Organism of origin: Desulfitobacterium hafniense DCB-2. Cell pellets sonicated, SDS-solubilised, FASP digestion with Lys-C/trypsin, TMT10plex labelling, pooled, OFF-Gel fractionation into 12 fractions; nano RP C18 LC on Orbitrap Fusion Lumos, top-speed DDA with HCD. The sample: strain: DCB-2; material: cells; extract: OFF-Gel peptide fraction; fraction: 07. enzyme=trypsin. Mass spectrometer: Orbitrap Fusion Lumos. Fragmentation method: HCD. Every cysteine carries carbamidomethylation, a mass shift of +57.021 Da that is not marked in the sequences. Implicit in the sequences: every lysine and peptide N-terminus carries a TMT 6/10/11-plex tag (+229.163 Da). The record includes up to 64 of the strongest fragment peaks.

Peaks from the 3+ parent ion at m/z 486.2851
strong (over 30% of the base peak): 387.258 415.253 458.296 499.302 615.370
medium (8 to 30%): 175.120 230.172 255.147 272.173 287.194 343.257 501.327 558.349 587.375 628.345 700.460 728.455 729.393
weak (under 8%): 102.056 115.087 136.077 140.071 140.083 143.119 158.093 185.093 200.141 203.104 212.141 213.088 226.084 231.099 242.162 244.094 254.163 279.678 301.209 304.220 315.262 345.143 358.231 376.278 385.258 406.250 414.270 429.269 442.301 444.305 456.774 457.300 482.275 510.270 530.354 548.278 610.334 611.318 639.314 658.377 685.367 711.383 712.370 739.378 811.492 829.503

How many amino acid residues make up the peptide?
Number of residues: 12.

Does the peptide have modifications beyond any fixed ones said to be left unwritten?
Modifications to report: none.

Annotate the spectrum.
y1: 175.120
y2: 272.173
y3: 385.258
y4: 499.302
y5: 628.345
y6: 729.393
b1: 343.257
b2: 444.305
b3: 501.327
b4: 558.349
b5: 615.370
b6: 728.455
b7: 829.503
y1-NH3: 158.093
y2-H2O: 254.163
y2-NH3: 255.147
y4-NH3: 482.275
y5-H2O: 610.334
y5-NH3: 611.318
y6-H2O: 711.383
y6-NH3: 712.370
b7-H2O: 811.492
a1: 315.262
a4: 530.354
a5: 587.375
a6: 700.460
int(TE-CO): 203.104
int(TE-H2O): 213.088
int(EN-H2O): 226.084
int(TE): 231.099
int(EN): 244.094
int(TEN): 345.143
imm(E): 102.056
whole tag: 230.172

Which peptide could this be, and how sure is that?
{"ITGGGLTENIPR": 0.99}

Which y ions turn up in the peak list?
y1, y2, y3, y4, y5 and y6.

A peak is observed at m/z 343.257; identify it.
The ion b1 gives the peak at m/z 343.257; it corresponds to the first residue (I), charge 1+.